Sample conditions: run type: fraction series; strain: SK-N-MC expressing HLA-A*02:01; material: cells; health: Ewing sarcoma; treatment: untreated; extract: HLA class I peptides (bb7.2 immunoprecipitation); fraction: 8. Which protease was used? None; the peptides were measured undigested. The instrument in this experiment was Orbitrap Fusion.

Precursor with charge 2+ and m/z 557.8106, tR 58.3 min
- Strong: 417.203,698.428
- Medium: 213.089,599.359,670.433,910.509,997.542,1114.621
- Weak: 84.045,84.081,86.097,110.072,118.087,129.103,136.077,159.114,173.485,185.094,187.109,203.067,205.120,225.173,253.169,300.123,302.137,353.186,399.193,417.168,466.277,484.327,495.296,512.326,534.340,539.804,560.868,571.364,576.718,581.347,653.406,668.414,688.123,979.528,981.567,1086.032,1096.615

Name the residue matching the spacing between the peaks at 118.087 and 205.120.
Observed 87.033, residue mass 87.032, matched to serine (S).

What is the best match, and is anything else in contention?
RLIESVPDSV
Confidence: 99%

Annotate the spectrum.
| m/z | ion |
|---|---|
| 118.087 | y1 |
| 205.120 | y2 |
| 417.203 | y4 |
| 512.326 | b4 |
| 599.359 | b5 |
| 698.428 | b6 |
| 910.509 | b8 |
| 997.542 | b9 |
| 187.109 | y2-H2O |
| 302.137 | y3-H2O |
| 399.193 | y4-H2O |
| 253.169 | b2-NH3 |
| 495.296 | b4-NH3 |
| 581.347 | b5-H2O |
| 979.528 | b9-H2O |
| 484.327 | a4 |
| 571.364 | a5 |
| 670.433 | a6 |
| 1114.621 | p |
| 185.094 | PD-CO internal |
| 203.067 | DS internal |
| 213.089 | PD internal |
| 300.123 | PDS internal |
| 84.045 | immonium E-H2O |
| 86.097 | immonium L/I |

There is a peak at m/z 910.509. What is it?
Assignment for m/z 910.509: b8, i.e. the first 8 residues (RLIESVPD), charge 1+.

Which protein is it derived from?
Dipeptidyl peptidase 8 (DPP8, Q6V1X1), residues 424 to 433.

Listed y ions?
y1, y2 and y4.